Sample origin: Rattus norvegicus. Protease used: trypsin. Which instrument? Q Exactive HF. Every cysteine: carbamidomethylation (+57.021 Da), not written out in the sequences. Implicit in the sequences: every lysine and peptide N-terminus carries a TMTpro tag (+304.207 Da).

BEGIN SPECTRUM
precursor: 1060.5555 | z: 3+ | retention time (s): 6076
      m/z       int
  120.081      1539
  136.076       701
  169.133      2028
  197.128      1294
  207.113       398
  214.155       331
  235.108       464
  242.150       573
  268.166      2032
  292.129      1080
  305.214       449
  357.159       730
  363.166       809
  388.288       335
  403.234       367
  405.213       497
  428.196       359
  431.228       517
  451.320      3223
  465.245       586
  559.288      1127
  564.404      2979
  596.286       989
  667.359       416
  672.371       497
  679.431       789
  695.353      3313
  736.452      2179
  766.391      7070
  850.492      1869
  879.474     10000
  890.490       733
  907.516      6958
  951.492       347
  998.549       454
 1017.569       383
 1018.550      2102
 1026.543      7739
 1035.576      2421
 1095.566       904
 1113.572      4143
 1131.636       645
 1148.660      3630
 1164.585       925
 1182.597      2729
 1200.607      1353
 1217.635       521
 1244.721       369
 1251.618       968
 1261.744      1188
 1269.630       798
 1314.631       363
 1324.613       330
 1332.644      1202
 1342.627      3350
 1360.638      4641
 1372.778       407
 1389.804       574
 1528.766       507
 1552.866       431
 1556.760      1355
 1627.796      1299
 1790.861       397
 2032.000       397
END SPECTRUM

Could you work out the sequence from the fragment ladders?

The precursor at m/z 1060.5555 with charge 3+ has a neutral mass of 3178.645 Da.

Stepping through the y ions from the C-terminus, beginning from water plus a proton (19.018):
y1 451.320: +432.302 = K(+304.21)
y2 564.404: +113.084 = L/I
y3 679.431: +115.027 = D
y4 736.452: +57.021 = G
y5 850.492: +114.040 = N
y6 907.516: +57.024 = G
y7 1035.576: +128.060 = Q
y8 1148.660: +113.084 = L/I
y9 1261.744: +113.084 = L/I
y10 1389.804: +128.060 = Q
y11 1552.866: +163.062 = Y
Subtract the last y ion from the whole peptide (MH+): 1626.79 = residues not identified by this step

b ions, from the N-terminus, starting at a proton (1.007):
b1 465.245: +464.238 = C(+57.02) with the terminal +304.21
b2 596.286: +131.041 = M
b3 695.353: +99.067 = V
b4 766.391: +71.038 = A
b5 879.474: +113.083 = L/I
b6 1026.543: +147.069 = F
b7 1113.572: +87.029 = S
b8 1200.607: +87.035 = S
b9 1360.638: +160.031 = C(+57.02)
b11 1556.760: +196.122 = perhaps P + V (order unknown)
b12 1627.796: +71.036 = A
b13 1790.861: +163.065 = Y
b15 2032.000: +241.139 = perhaps L/I + Q (order unknown)

Partial sequence: CMVALFSSC[gap 196.122]AYQLLQGNGDLK. Leu and Ile weigh the same, so both are written L.

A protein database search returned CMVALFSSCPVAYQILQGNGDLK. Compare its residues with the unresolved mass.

196.122: PV, 196.121 by calculation
The peptide's calculated mass is 3178.647 Da.

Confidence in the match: confident, 99%
Annotated peaks:
y(1)	451.32
y(2)	564.40
y(3)	679.43
y(4)	736.45
y(5)	850.49
y(6)	907.52
y(7)	1035.58
y(8)	1148.66
y(9)	1261.74
y(10)	1389.80
y(11)	1552.87
b(1)	465.25
b(2)	596.29
b(3)	695.35
b(4)	766.39
b(5)	879.47
b(6)	1026.54
b(7)	1113.57
b(8)	1200.61
b(9)	1360.64
b(11)	1556.76
b(12)	1627.80
b(13)	1790.86
b(15)	2032.00
y(6)-NH3	890.49
y(7)-H2O	1017.57
y(7)-NH3	1018.55
y(8)-NH3	1131.64
y(9)-NH3	1244.72
y(10)-NH3	1372.78
b(7)-H2O	1095.57
b(8)-H2O	1182.60
b(9)-H2O	1342.63
a(3)	667.36
a(6)	998.55
a(9)	1332.64
a(11)	1528.77
PV-CO internal	169.13
PV internal	197.13
FS-CO internal	207.11
QI-CO internal	214.16
FS internal	235.11
QI internal	242.15
PVA internal	268.17
YQ internal	292.13
CPV internal	357.16
AYQ internal	363.17
YQI internal	405.21
CPVA internal	428.20
PVAY internal	431.23
PVAYQ internal	559.29
PVAYQI internal	672.37
imm. F	120.08
imm. Y	136.08
whole tag	305.21